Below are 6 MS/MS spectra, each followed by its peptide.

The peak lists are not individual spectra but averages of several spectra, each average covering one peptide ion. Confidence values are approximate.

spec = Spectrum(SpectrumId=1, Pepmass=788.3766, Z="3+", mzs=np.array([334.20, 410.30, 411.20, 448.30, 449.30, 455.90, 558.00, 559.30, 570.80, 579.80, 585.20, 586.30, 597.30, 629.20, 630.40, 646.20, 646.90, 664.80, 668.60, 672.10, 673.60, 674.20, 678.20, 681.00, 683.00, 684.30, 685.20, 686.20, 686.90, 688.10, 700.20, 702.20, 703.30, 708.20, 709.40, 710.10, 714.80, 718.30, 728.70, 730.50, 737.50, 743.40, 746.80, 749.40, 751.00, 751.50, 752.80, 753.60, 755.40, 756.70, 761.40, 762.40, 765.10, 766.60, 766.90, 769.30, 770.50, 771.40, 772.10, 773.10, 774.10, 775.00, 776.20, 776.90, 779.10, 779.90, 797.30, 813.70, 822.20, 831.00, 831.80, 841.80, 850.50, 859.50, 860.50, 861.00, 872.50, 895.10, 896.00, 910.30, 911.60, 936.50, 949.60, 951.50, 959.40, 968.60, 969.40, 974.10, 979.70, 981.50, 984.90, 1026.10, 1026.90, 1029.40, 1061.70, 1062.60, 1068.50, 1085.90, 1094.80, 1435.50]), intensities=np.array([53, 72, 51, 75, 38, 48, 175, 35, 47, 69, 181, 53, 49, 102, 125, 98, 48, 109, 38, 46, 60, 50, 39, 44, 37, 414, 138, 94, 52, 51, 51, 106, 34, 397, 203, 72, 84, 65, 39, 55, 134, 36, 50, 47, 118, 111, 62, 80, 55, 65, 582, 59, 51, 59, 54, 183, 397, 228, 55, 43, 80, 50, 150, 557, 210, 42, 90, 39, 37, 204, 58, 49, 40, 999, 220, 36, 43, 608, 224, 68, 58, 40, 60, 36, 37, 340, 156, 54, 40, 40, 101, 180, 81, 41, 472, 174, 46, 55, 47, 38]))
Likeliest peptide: QIADM[+15.9949]AGC[+57.0215]ETTTSAIIVHC[+57.0215]LR - 0.99
Explained peaks: b4-H2O 410.30, y3 448.30, y4 585.20, y4 isotope 586.30, b6-NH3 629.20, b6 646.20, y5 684.30, y5 isotope 685.20, y19+++ 708.20, y13++ 751.00, y6 797.30, y14++ 831.00, y15++ 859.50, y16++ 895.10, y17++ 968.60, y8 981.50, y18++ 1026.10, y19++ 1061.70, y9 1068.50

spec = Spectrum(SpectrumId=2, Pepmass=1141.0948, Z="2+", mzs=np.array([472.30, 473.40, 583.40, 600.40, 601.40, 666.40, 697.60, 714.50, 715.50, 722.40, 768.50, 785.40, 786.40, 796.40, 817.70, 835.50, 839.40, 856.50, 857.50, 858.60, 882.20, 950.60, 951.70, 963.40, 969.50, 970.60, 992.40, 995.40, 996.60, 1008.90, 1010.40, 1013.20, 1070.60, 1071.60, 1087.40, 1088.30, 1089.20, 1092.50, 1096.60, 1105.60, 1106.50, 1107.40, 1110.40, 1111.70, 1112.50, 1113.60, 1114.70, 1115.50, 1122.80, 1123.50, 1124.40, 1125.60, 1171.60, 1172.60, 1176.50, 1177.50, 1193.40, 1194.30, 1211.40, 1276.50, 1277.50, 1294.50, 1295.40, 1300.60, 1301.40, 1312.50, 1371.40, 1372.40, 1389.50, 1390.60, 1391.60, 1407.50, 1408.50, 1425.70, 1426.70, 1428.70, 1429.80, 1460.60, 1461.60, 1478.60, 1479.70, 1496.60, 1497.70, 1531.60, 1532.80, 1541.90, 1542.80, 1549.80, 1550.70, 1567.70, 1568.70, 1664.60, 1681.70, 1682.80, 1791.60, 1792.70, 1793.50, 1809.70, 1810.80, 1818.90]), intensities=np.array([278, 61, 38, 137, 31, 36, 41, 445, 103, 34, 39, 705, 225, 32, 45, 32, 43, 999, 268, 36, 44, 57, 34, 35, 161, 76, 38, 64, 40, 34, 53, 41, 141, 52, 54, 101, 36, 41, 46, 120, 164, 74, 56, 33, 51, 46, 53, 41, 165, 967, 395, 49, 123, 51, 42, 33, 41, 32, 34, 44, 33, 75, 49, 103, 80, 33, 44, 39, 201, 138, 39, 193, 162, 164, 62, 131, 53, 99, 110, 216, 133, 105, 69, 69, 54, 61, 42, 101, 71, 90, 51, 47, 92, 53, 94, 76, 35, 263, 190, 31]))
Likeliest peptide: TFTINYLQETTLAANQPLSR - 0.99
Explained peaks: y4 472.30, y4 isotope 473.40, y5 600.40, y5 isotope 601.40, y6 714.50, y6 isotope 715.50, b6-H2O 722.40, y7 785.40, y7 isotope 786.40, b7-H2O 835.50, y8-NH3 839.40, y8 856.50, y8 isotope 857.50, b8-H2O 963.40, y9 969.50, y9 isotope 970.60, y10 1070.60, y10 isotope 1071.60, b9-H2O 1092.50, b9 1110.40, y11 1171.60, y11 isotope 1172.60, y12 1300.60, y12 isotope 1301.40, b11 1312.50, b12 1425.70, b12 isotope 1426.70, y13 1428.70, y13 isotope 1429.80, b13 1496.60, b13 isotope 1497.70, y14 1541.90, y14 isotope 1542.80, b14-H2O 1549.80, b14 1567.70, b14 isotope 1568.70, b15 1681.70, b15 isotope 1682.80, y16 1818.90

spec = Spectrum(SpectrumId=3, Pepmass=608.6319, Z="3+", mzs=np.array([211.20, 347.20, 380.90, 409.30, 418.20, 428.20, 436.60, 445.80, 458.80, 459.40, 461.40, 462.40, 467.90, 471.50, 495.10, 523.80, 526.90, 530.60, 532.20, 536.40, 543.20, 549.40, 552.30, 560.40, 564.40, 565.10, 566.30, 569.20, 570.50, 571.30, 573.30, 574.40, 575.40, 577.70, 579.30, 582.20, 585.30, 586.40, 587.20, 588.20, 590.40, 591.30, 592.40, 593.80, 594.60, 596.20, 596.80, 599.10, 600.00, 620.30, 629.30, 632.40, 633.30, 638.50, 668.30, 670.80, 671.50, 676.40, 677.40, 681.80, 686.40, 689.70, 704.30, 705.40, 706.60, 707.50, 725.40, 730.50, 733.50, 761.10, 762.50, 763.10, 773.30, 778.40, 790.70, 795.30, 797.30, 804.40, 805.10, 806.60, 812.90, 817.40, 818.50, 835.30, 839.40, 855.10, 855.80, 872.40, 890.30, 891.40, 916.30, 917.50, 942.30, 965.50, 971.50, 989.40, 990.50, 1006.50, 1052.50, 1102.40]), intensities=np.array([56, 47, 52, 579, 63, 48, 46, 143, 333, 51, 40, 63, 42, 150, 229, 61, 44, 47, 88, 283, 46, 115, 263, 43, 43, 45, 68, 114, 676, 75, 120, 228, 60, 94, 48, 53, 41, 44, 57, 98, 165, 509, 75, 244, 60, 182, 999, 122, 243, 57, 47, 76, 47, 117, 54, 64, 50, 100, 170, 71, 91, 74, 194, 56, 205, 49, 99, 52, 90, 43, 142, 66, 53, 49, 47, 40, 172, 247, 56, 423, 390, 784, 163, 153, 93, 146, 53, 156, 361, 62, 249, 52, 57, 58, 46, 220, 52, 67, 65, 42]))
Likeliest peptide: TPSAAYLWVGTGASDAEK - 0.99
Explained peaks: y3 347.20, y9-H2O++ 409.30, y9++ 418.20, b5 428.20, y10-H2O++ 458.80, y10++ 467.90, b9++ 495.10, y5-NH3 532.20, y5 549.40, b6-H2O 573.30, b11++ 574.40, b6 591.30, b6 isotope 592.40, b12-H2O++ 593.80, y6 620.30, b13++ 638.50, y7 677.40, b7 704.30, b7 isotope 705.40, y8 778.40, y16-H2O++ 804.40, y9 835.30, b17++ 839.40, b8-H2O 872.40, b8 890.30, b8 isotope 891.40, b9 989.40, b9 isotope 990.50

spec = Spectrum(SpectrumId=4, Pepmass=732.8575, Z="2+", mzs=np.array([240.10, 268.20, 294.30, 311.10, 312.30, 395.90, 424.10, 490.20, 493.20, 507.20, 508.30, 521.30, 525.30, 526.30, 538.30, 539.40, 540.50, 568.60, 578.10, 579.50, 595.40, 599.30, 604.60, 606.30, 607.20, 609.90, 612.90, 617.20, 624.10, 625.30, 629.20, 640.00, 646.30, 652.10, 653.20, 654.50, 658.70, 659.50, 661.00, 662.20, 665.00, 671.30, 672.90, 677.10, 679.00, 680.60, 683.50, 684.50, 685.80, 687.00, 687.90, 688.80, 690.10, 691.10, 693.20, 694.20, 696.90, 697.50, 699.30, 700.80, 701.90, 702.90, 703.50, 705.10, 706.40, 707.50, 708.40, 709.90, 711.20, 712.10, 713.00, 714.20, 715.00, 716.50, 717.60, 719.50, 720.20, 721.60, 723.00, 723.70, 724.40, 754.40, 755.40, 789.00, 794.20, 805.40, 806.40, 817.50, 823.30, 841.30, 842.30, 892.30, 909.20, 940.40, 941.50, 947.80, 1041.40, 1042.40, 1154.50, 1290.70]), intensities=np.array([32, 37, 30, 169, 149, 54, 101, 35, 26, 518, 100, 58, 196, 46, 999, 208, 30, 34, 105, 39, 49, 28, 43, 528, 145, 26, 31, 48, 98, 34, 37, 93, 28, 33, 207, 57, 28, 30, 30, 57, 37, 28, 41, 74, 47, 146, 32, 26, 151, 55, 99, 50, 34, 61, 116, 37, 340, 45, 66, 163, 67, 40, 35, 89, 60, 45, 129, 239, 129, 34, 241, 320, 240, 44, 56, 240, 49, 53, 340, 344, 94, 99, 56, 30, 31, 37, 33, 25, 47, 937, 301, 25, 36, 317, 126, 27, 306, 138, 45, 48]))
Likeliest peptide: Q[-17.0265]QALTVSTDPEHR - 0.99
Explained peaks: b2 240.10, b3 311.10, b4 424.10, b5-H2O 507.20, b5 525.30, b5 isotope 526.30, y4 538.30, y4 isotope 539.40, y10++ 578.10, b6-H2O 606.30, b6-H2O isotope 607.20, b6 624.10, y5 653.20, b7-H2O 693.20, b7 711.20, b7 isotope 712.10, p-H2O++ 723.70, y6 754.40, y6 isotope 755.40, y7-H2O 823.30, y7 841.30, y7 isotope 842.30, y8 940.40, y8 isotope 941.50, y9 1041.40, y9 isotope 1042.40, y10 1154.50, b12 1290.70

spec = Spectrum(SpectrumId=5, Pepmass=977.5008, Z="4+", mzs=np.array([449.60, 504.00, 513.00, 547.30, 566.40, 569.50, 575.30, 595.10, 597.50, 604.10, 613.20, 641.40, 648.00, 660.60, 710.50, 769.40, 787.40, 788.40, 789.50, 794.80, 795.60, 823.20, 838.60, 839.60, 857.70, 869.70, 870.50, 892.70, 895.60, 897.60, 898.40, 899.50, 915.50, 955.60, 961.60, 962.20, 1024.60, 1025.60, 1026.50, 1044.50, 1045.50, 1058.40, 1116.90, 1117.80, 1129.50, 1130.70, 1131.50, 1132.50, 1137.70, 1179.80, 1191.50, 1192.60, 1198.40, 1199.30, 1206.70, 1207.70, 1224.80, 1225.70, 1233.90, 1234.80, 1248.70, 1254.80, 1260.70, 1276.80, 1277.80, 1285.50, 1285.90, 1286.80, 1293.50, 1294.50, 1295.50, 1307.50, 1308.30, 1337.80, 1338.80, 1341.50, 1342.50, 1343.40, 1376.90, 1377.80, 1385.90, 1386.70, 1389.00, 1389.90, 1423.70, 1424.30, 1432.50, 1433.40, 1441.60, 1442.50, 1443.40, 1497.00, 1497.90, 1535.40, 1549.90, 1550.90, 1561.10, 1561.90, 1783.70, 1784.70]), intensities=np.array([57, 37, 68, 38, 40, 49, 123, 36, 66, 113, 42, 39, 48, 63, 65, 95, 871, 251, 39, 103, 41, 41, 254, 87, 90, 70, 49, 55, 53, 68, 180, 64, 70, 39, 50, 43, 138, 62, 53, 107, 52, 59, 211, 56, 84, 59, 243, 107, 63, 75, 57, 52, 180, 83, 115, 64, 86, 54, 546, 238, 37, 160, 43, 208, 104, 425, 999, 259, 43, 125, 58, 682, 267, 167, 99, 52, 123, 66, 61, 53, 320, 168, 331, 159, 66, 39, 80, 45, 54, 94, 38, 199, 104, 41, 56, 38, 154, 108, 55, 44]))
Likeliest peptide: RILTILQWLSLPDNERPSVYAFYSEQPDFSGHK - 0.99
Explained peaks: y5 575.30, b5 597.50, b6 710.50, y7-H2O 769.40, y7 787.40, y7 isotope 788.40, b7 or y14++ 838.60, y22+++ 857.70, y8-NH3 898.40, y8-NH3 isotope 899.50, y8 915.50, b8 1024.60, b8 isotope 1025.60, y9 1044.50, y9 isotope 1045.50, b19++ 1116.90, y10 1131.50, y10 isotope 1132.50, b9 1137.70, b20++ 1198.40, b10-H2O 1206.70, b10 or b21-H2O++ 1224.80, b21++ 1233.90, y22-H2O++ 1276.80, y22++ 1285.90, y11 1294.50, y11 isotope 1295.50, b22++ 1307.50, b11 1337.80, b11 isotope 1338.80, y23++ 1342.50, y24++ 1385.90, b23++ 1389.00, y12 1441.60, y25++ 1442.50, b25++ 1497.00, y26++ 1535.40, b13 1549.90, b13 isotope 1550.90, b26++ 1561.10

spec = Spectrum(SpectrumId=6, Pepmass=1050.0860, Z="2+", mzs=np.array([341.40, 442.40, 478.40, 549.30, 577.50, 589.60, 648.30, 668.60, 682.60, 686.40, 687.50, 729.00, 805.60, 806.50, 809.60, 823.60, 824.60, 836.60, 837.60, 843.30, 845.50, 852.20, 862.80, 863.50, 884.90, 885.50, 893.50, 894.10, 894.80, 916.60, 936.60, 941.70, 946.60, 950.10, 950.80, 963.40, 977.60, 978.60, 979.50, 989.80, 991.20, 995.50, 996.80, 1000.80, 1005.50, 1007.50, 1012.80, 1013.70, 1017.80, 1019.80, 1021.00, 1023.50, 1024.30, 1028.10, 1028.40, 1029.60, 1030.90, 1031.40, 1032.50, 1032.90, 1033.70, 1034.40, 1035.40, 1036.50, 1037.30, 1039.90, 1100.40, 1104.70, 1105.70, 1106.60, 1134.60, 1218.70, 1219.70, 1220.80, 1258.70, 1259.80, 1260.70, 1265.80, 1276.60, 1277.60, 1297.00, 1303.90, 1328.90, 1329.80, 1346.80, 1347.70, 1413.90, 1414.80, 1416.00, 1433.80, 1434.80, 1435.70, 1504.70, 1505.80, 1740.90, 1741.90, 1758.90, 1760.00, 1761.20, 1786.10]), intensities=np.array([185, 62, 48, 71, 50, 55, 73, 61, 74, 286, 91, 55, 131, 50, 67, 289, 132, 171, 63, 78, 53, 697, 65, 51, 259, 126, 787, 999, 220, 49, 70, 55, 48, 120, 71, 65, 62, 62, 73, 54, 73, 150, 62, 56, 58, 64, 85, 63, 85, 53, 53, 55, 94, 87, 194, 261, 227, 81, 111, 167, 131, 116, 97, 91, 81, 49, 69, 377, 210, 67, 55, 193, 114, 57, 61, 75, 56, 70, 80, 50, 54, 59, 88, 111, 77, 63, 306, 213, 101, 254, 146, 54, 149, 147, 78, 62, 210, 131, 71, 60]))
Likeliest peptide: VTIPALASQNPAIHPFTPPK - 0.99
Explained peaks: y3 341.40, y4 442.40, b6-H2O 577.50, b7-H2O 648.30, y6 686.40, y6 isotope 687.50, y7-H2O 805.60, y15++ 809.60, y7 823.60, y7 isotope 824.60, b9-H2O 863.50, y17++ 893.50, y8 936.60, y18++ 950.10, b10-H2O 977.60, b10-NH3 978.60, b10 995.50, y19++ 1000.80, y9 1007.50, y10 1104.70, y10 isotope 1105.70, y11 1218.70, y11 isotope 1219.70, b13-H2O 1258.70, b13-NH3 1259.80, b13-NH3 isotope 1260.70, b13 1276.60, b13 isotope 1277.60, y12-NH3 1329.80, y12 1346.80, y12 isotope 1347.70, b14 1413.90, b14 isotope 1414.80, y13 1433.80, y13 isotope 1434.80, y14 1504.70, y14 isotope 1505.80, b17-H2O 1740.90, b17 1758.90, b17 isotope 1760.00, y17 1786.10

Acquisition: Sample from Rattus norvegicus. Peptide fragmentation: CID. Fragment tolerance: 0.5 m/z.